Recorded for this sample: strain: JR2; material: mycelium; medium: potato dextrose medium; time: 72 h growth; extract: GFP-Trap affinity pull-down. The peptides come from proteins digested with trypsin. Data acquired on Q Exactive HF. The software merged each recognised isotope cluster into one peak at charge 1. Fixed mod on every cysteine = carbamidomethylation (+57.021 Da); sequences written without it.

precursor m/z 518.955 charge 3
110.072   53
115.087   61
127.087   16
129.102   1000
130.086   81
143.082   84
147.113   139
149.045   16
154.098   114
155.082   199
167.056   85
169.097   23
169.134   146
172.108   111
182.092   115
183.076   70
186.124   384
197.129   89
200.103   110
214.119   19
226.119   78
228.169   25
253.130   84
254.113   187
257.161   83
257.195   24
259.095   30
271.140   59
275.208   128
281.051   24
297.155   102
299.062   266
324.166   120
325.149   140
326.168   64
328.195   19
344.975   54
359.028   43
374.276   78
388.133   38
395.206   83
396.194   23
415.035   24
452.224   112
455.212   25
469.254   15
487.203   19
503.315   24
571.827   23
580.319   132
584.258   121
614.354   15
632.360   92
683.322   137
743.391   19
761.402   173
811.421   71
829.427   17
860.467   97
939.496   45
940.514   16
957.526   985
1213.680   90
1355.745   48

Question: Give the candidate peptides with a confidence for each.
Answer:
- QAAAAGKPVEEEVKK (confidence 0.99)

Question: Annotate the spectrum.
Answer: 129.102 -> y1-H2O, 957.526 -> y8, 186.124 -> GK internal, 254.113 -> b3-NH3, 761.402 -> y6, 169.134 -> PV-CO internal, 325.149 -> b4-NH3, 147.113 -> y1, 683.322 -> PVEEEV internal, 580.319 -> b7-H2O, 275.208 -> y2, 584.258 -> PVEEE internal, 324.166 -> b4-H2O, 182.092 -> b2-H2O, 452.224 -> b6-H2O, 172.108 -> a2, 200.103 -> b2, 860.467 -> y7, 632.360 -> y5, 1213.680 -> y11, 197.129 -> PV internal, 143.082 -> AA internal, 253.130 -> b3-H2O, 257.161 -> AGK internal, 395.206 -> b5-H2O, 130.086 -> y1-NH3, 374.276 -> y3, 183.076 -> b2-NH3, 115.087 -> AA-CO internal, 271.140 -> b3, 1355.745 -> y13, 388.133 -> EEE internal, 259.095 -> EE internal, 455.212 -> PVEE internal, 228.169 -> VK internal, 503.315 -> y4, 257.195 -> y2-H2O, 571.827 -> y10^2+, 487.203 -> VEEE internal, 328.195 -> AAGK internal, 743.391 -> y6-H2O, 214.119 -> AAA internal, 614.354 -> y5-H2O

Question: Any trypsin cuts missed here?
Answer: missed=1; after K14.

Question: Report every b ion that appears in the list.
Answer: b2 and b3.

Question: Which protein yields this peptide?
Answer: 40S ribosomal protein S8 (VDGE_07517, A0A444RKI7), residues 165 to 179; the same sequence is also encoded elsewhere (other genes: 1).